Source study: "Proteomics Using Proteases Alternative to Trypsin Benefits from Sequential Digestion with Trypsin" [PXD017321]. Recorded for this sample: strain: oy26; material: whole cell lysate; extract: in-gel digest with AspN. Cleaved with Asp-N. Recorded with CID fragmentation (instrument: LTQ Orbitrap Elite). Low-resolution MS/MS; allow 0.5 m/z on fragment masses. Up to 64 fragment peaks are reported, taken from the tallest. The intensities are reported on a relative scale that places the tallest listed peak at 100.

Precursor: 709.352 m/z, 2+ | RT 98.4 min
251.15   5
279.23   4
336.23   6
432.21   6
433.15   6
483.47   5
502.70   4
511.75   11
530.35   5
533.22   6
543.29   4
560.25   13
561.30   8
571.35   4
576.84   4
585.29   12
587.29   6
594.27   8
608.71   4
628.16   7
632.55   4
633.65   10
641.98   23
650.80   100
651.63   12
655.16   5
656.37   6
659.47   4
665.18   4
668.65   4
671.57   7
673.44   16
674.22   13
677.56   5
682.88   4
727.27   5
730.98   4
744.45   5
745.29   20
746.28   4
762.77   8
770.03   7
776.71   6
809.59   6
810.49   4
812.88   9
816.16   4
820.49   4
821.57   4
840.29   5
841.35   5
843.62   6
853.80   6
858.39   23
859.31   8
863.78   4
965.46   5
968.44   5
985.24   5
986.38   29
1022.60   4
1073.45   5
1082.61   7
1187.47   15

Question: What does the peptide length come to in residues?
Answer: It has 14 residues.

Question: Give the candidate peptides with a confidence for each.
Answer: DYGPPGSALQSNLV (prob. 99%)

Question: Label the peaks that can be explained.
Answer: b10 at 986.38 | b9 at 858.39 | b8 at 745.29 | y6 at 673.44 | b12 at 1187.47 | y5 at 560.25 | b9 isotope at 859.31 | y11 at 1082.61 | b3 at 336.23 | b4 at 433.15 | y4 at 432.21 | b6 at 587.29 | a2 at 251.15 | b8-H2O at 727.27 | y7 at 744.45 | b9-H2O at 840.29 | b11 at 1073.45 | b5 at 530.35 | y5-NH3 at 543.29 | b8 isotope at 746.28